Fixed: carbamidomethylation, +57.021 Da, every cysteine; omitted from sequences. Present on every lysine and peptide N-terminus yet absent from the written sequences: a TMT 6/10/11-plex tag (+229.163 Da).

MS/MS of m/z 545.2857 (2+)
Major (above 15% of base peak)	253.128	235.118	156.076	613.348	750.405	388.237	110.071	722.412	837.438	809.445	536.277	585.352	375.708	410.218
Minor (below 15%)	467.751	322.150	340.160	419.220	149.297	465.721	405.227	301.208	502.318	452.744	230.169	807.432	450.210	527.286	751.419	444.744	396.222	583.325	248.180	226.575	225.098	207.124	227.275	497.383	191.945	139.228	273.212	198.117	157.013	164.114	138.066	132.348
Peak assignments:
156.076: y1+
253.128: y2+
340.160: y3+
301.208: b1+
388.237: b2+
613.348: b4+
750.405: b5+
375.708: b5++
837.438: b6+
419.220: b6++
467.751: b7++
138.066: y1-H2O+
235.118: y2-H2O+
322.150: y3-H2O+
410.218: b6-H2O++
273.212: a1+
585.352: a4+
722.412: a5+
809.445: a6+
536.277: precursor-H2O++
225.098: internal-HS
450.210: internal-SPQH
110.071: Imm-H
230.169: whole tag
ID: ASPQHSPH
Match confidence: 0.98
Mods: only the fixed ones
Formula: C44[13C]4H73N14[15N]O14
Theoretical neutral mass: 1088.5566 Da
Precursor error: +0.2 ppm
Intensity explained: 83%
Species: Mus musculus
Neutral mass: 1088.557 Da
Stretches of unproven order: P3-Q4

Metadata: Species in the dataset: Homo sapiens and Mus musculus. Lysis, reduction/alkylation, SP3 trypsin digestion, TMT isobaric labelling, pooling, offline high pH reversed-phase fractionation; nanoLC C18 with DDA on Orbitrap Fusion Lumos, positive mode. Sample details: method: TMT isobaric labelling, high pH reversed-phase fractionation, nanoLC-MS/MS DDA; fraction: fraction 3. The peptides result from digestion with trypsin. Frag. method: HCD.